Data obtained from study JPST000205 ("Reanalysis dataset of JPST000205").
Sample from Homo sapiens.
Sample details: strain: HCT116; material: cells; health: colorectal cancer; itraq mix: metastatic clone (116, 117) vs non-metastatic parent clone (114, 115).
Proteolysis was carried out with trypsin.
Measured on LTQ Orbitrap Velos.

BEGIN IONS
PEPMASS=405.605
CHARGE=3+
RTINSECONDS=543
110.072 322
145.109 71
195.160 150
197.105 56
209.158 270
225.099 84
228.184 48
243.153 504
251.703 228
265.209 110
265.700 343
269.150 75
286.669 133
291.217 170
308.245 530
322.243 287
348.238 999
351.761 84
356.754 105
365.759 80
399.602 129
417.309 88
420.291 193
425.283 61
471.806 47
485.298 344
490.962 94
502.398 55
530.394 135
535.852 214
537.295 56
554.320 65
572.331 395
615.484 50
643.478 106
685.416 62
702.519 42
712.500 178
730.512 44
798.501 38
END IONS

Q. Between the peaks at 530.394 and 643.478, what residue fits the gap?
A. The peaks are 113.084 apart, matching leucine or isoleucine (L/I) with residue mass 113.084.

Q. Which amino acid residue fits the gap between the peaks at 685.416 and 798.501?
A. The residue matching the gap of 113.085 is leucine or isoleucine (L/I), residue mass 113.084.

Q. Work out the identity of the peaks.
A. [(291.217, "y1"), (348.238, "y2"), (485.298, "y3"), (243.153, "y3++"), (572.331, "y4"), (286.669, "y4++"), (685.416, "y5"), (798.501, "y6"), (417.309, "b1"), (209.158, "b1++"), (530.394, "b2"), (265.700, "b2++"), (643.478, "b3"), (322.243, "b3++"), (730.512, "b4"), (365.759, "b4++"), (554.320, "y4-H2O"), (712.500, "b4-H2O"), (356.754, "b4-H2O++"), (425.283, "b5-H2O++"), (502.398, "a2"), (615.484, "a3"), (702.519, "a4"), (399.602, "p-H2O+++"), (197.105, "int(SH-CO)"), (225.099, "int(SH)"), (110.072, "immonium H"), (145.109, "whole tag")]

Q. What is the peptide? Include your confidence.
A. (itraq4)-K(itraq4)LLSHGK(itraq4)
Probability correct: 0.99

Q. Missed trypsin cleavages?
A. Missed after K1; count 1.

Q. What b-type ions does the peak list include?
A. b1, b2, b3 and b4.

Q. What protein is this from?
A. Large ribosomal subunit protein eL6 (RPL6, Q02878), residues 124 to 130.

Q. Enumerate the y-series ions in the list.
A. y1, y2, y3, y4, y5 and y6.